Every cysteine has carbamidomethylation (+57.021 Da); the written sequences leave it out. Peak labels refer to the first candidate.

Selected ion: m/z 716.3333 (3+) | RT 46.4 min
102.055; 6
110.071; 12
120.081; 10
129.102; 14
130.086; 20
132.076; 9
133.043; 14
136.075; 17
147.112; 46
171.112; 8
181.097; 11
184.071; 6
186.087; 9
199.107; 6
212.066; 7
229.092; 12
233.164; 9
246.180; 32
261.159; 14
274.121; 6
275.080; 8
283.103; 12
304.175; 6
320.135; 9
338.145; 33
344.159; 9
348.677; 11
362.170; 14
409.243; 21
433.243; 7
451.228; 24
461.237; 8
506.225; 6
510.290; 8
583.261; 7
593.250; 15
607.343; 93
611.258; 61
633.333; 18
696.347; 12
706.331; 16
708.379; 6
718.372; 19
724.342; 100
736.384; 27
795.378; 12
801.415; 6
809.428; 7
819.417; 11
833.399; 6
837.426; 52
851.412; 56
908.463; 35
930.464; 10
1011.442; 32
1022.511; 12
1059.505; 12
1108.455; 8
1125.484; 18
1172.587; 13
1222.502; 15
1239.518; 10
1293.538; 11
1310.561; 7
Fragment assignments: y1 +K (147.112), y2 +V (246.180), y3 +Y (409.243), y4 +T (510.290), y5 +P (607.343), y5^2+ (304.175), y6 +E (736.384), y7 +D (851.412), y8 +C (1011.442), y8^2+ (506.225), y9 +N (1125.484), y10 +N (1239.518), y11 +A (1310.561), b3 +EAH (338.145), b4 +L (451.228), b5 +C (611.258), b6 +I (724.342), b7 +L (837.426), b8 +A (908.463), b9 +N (1022.511), y1-H2O (129.102), y1-NH3 (130.086), y6-H2O (718.372), y7-H2O (833.399), y9-NH3 (1108.455), y10-NH3 (1222.502), y11-NH3 (1293.538), b3-H2O (320.135), b5-H2O (593.250), b6-H2O (706.331), b7-H2O (819.417), a1 (102.055), a5 (583.261), a6 (696.347), a7 (809.428), PT-CO internal (171.112), PT-H2O internal (181.097), AN internal (186.087), PT internal (199.107), NN internal (229.092), LC internal (274.121), NC internal (275.080), PTY-H2O internal (344.159), PTY internal (362.170), PTYV internal (461.237), imm(H) (110.071), imm(C(cam)) (133.043), imm(Y) (136.075)
Suggested sequence: EAHLCILANNCDEPTYVK [confident, 99%]
Modified residues: only the fixed ones
Elemental formula: C91H143N25O31S2
Theoretical neutral mass: 2145.9823 Da
Error: -2.0 ppm
Bond coverage: 15 of 17
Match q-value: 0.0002
Probably mixed in: FLLEEQQEVAAR (2+, m/z 716.87): b2 (261.159), y7 (801.415), y8 (930.464), y9 (1059.505), y10 (1172.587)

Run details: The biological material was derived from Actinia fragacea. Protein digestion was performed with trypsin. Spectra were acquired on Q Exactive HF.